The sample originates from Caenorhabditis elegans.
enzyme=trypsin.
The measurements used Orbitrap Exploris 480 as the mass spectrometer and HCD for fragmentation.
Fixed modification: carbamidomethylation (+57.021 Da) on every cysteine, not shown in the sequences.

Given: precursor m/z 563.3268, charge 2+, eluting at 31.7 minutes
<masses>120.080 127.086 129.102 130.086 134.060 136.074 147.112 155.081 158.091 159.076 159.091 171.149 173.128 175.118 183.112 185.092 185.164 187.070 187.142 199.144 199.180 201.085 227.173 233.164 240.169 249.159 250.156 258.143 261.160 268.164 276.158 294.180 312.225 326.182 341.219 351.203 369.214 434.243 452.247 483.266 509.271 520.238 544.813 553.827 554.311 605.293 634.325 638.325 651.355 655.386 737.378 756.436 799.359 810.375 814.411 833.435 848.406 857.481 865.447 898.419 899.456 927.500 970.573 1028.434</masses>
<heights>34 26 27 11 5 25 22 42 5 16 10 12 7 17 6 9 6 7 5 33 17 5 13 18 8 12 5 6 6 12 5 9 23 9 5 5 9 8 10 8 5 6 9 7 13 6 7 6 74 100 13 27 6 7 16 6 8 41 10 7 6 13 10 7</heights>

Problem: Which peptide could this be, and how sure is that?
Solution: VVLYPAPPNR, probability 99%

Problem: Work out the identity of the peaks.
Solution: y6 at 651.355 | b2 at 199.144 | immonium Y at 136.074 | b3 at 312.225 | y1 at 175.118 | y7 at 814.411 | y8 at 927.500 | a2 at 171.149 | y6^2+ at 326.182 | y4 at 483.266 | y6-NH3 at 634.325 | y1-NH3 at 158.091